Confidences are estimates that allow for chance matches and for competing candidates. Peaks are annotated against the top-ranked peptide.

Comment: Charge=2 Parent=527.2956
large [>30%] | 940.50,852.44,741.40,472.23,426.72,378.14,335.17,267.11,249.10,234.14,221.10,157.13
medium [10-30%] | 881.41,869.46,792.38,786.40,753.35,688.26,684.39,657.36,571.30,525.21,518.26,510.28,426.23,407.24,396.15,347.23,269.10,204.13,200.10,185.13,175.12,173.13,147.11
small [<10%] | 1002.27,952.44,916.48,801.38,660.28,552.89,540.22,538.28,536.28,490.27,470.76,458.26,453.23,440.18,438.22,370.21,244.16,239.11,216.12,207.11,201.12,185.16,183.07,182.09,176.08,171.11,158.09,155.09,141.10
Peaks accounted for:
- y1, 147.11
- y2, 204.13
- y3, 335.17
- y4, 472.23
- y5, 571.30
- y6, 684.39
- y7, 741.40
- y8, 869.46
- y9, 940.50
- y9(2+), 470.76
- b2, 185.13
- b4, 370.21
- y8-NH3, 852.44
- y8-NH3(2+), 426.72
- a2, 157.13
- internal-GL, 171.11
- internal-AQ, 200.10
- internal-HM, 269.10
- internal-GLVH, 407.24
Proposed sequence: IAQGLVHMGK 99%
Calculated mass: 1052.5801 Da
Precursor error: -3.3 ppm
Intensity explained: 50%
Cleavages seen: 9 of 9
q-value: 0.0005
Species: Arabidopsis thaliana
Measured neutral mass: 1052.577 Da
Residues whose order the peaks leave open: none

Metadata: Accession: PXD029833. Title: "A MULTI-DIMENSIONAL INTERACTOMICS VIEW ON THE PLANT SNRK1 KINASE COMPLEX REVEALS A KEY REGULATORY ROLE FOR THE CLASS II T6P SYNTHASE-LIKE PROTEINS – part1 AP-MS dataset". Origin (species): Arabidopsis thaliana. The proteins underwent trypsin digestion.